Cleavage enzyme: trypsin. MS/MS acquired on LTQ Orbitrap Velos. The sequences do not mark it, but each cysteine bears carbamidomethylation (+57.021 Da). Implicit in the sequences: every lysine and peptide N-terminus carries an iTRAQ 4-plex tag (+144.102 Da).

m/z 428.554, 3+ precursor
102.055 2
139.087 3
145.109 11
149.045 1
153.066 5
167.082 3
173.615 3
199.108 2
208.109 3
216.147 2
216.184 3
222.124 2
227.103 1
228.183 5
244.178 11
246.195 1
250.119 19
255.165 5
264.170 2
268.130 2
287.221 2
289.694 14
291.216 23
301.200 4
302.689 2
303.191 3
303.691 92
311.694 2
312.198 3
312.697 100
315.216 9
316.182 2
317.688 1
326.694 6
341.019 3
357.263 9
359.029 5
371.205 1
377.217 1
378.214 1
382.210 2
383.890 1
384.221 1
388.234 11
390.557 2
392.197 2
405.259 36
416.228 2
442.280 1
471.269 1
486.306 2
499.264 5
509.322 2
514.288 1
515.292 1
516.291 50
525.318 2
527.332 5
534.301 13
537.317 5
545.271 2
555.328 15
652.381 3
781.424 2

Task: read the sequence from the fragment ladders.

The precursor at m/z 428.554 with charge 3+ has a neutral mass of 1282.640 Da.

We read the y series from the C-terminus, starting from water plus a proton (19.018):
y1 291.216: +272.198 = K(+144.10)
y2 405.259: +114.043 = N
y3 534.301: +129.042 = E
MH+ minus the last y ion: 749.35 = an unresolved gap

Reading the b ions from the N-terminus, with a proton (1.007) as the start:
b1 244.178: +243.171 = V with the terminal +144.10
b2 357.263: +113.085 = L/I
b3 486.306: +129.043 = E

b 486.306 plus y 534.301 differs from the neutral mass plus two protons by 264.05 = an unresolved gap

So far the sequence reads VLE{264.05}ENK, with masses in place of the unread parts. Any L could be I.

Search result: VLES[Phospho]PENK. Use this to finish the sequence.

264.05 = S[Phospho]P (calculated 264.051)
Whole peptide: calculated 1282.641 Da, measured 1282.640.

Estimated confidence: 99%
Ions assigned: 102.055 (imm(E)), 145.109 (tag ion), 216.184 (a1), 244.178 (b1), 291.216 (y1), 316.182 (y4 2+), 357.263 (b2), 388.234 (y2-NH3), 405.259 (y2), 486.306 (b3), 516.291 (y3-H2O), 534.301 (y3), 555.328 (b4-H3PO4), 652.381 (b5-H3PO4), 781.424 (b6-H3PO4)